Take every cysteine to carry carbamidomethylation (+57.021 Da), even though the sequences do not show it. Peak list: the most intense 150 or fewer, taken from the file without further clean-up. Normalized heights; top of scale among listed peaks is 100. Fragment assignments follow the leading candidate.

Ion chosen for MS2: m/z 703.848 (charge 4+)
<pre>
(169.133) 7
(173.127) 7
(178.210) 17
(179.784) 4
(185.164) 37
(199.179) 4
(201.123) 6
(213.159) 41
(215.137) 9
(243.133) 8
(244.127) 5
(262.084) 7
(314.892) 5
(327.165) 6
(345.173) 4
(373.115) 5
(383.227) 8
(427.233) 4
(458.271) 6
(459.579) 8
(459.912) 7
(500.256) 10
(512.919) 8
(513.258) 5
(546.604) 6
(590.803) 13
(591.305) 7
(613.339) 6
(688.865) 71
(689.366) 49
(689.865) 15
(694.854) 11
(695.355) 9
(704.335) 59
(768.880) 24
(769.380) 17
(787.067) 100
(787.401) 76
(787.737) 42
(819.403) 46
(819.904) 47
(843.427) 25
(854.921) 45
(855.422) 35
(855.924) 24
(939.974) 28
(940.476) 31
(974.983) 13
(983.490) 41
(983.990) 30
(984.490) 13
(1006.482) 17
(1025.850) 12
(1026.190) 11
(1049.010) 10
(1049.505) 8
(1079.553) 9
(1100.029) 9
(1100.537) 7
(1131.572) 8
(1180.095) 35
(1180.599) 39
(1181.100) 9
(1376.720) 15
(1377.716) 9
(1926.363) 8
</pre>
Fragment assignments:
- 500.256: y4+
- 613.339: y5+
- 843.427: y7+
- 1079.553: y9+
- 590.803: y10++
- 1376.720: y12+
- 688.865: y12++
- 459.579: y12+++
- 768.880: y13++
- 512.919: y13+++
- 819.403: y14++
- 546.604: y14+++
- 854.921: y15++
- 939.974: y17++
- 983.490: y18++
- 1049.010: y19++
- 213.159: b2+
- 974.983: y18-NH3++
- 185.164: a2+
- 173.127: internal VT-CO
- 201.123: internal VT
- 215.137: internal LE-CO
- 243.133: internal LE
- 262.084: internal CT
- 459.912: y12+++ isotope
- 513.258: y13+++ isotope
- 591.305: y10++ isotope
- 689.366: y12++ isotope
- 689.865: y12++ 2nd isotope
- 769.380: y13++ isotope
- 819.904: y14++ isotope
- 855.422: y15++ isotope
- 855.924: y15++ 2nd isotope
- 940.476: y17++ isotope
- 983.990: y18++ isotope
- 984.490: y18++ 2nd isotope
- 1049.505: y19++ isotope
- 1377.716: y12+ isotope
Putative peptide: VLLECTMSGLATCPVTHVTELHTSR
Conf.: confident
Alternative assignments: none in contention
Molecular formula: C118H198N34O39S3
Explained intensity: 60%
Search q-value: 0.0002
Protein: NAD(P)H nitroreductase acg (MSMEI_5108, I7G751)
Location: 258-282
Protein's organism: Mycolicibacterium smegmatis
Measured neutral mass: 2811.363 Da
Residues whose order the peaks leave open: V1-L2, L3-T6, G9-L10, P14-V15, H17-V18, T19-E20, H22-R25

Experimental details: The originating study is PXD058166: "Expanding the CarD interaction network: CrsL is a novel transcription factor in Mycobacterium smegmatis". The biological source of the sample is Mycolicibacterium smegmatis. Conditions of this sample: material: cells; genotype: CarD-FLAG; treatment: anhydrotetracycline induction; dose: 1 ng/mL anhydrotetracycline; time: stationary phase (24 h); medium: Middlebrook 7H9 with 0.2% glycerol and 0.05% Tween 80; extract: anti-FLAG immunoprecipitation eluate. Proteolysis was carried out with trypsin. Precursors were fragmented using HCD; instrument: Orbitrap Fusion Lumos.